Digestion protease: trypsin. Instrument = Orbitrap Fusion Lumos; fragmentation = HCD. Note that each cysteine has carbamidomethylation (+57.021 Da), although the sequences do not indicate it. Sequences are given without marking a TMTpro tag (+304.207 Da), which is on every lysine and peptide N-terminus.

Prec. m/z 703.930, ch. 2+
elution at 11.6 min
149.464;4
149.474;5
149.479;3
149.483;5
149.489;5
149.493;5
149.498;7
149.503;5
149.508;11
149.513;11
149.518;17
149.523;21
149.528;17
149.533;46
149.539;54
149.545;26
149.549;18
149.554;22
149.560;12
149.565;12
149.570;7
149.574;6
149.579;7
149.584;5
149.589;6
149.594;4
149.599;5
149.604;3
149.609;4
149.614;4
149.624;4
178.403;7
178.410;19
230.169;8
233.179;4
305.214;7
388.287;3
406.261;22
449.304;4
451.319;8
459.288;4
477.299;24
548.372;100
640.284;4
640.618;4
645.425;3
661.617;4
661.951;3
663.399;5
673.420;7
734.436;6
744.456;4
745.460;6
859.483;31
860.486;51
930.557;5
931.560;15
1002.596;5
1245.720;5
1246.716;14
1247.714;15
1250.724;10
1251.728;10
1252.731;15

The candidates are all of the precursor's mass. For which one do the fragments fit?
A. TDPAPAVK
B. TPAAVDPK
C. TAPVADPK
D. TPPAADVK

C
Matched b and y ions per candidate: 2 for A, 6 for B, 10 for C and 2 for D.

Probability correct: 99%
Identified fragments:
mz,ion
305.214,whole tag
406.261,b1
449.304,a2
451.319,y1
459.288,b2-H2O
477.299,b2
548.372,y2
645.425,a4
663.399,y3
673.420,b4
734.436,y4
744.456,b5
859.483,b6
930.557,y6